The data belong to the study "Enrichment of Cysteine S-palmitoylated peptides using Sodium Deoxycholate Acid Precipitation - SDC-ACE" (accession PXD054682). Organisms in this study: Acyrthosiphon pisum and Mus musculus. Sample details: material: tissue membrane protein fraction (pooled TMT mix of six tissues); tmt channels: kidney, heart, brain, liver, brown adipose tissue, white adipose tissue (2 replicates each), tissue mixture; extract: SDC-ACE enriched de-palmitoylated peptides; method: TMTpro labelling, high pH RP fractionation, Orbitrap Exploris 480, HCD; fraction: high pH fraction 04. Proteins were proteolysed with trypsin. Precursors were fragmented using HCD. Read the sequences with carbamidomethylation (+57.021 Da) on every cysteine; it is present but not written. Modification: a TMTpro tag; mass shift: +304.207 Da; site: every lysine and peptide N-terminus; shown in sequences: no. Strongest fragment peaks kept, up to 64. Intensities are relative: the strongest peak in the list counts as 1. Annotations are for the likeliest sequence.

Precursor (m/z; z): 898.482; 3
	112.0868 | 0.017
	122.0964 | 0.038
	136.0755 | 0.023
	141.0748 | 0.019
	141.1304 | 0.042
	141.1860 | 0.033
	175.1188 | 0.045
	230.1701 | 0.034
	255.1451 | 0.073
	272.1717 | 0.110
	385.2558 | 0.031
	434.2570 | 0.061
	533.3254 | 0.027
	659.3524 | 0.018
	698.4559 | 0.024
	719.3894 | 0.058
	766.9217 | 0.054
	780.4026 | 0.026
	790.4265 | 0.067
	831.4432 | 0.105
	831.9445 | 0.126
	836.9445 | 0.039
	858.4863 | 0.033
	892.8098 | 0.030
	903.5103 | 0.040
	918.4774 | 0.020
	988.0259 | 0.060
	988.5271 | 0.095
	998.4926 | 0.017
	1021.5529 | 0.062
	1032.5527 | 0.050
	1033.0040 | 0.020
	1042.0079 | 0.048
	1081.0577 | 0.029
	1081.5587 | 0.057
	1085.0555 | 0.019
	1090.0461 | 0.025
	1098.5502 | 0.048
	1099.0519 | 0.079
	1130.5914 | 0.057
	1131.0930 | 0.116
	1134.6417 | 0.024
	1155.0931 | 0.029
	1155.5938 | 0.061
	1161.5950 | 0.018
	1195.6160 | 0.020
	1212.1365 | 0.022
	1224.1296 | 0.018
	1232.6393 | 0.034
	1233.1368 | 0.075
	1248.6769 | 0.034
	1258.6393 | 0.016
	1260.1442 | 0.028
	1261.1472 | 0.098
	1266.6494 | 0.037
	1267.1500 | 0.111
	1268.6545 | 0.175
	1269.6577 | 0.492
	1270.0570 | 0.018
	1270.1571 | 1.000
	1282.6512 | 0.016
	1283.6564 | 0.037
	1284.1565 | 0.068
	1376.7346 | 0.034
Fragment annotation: 831.9445 is y(13) 2+ iso1; 1131.0930 is y(19) 2+ iso1; 272.1717 is y(2); 831.4432 is y(13) 2+; 988.5271 is y(16) 2+ iso1; 1099.0519 is b(16) 2+ iso1; 255.1451 is y(2)-NH3; 790.4265 is b(5); 1021.5529 is y(8); 434.2570 is b(1); 1155.5938 is b(17) 2+ iso1; 988.0259 is y(16) 2+; 719.3894 is b(4); 1130.5914 is y(19) 2+; 1081.5587 is y(18) 2+ iso1; 766.9217 is y(12) 2+; 1032.5527 is b(7); 1042.0079 is b(15) 2+; 1098.5502 is b(16) 2+; 175.1188 is y(1); 903.5103 is b(6); 836.9445 is b(12) 2+; 1376.7346 is y(11); 1248.6769 is y(10); 858.4863 is y(7); 385.2558 is y(3); 892.8098 is p-NH3 3+; 1081.0577 is y(18) 2+; 1155.0931 is b(17) 2+; 533.3254 is b(2); 780.4026 is b(11) 2+; 1090.0461 is b(16)-NH3 2+; 698.4559 is y(6); 1134.6417 is y(9); 136.0755 is Imm-Y; 918.4774 is b(13) 2+; 1033.0040 is b(15)-H2O 2+; 659.3524 is b(9) 2+; 1161.5950 is b(8); 112.0868 is Imm-R-NH3; 998.4926 is b(14) 2+
Best hit: EVGEALEERQNIYCSLIIPR
Match probability: 99%
Intensity explained: 45% | Bonds covered: 18 of 19 | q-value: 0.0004 | From protein: Coiled-coil domain-containing protein 127 (Ccdc127, Q3TC33) | Protein's organism: Mus musculus | Observed mass: 2692.424 Da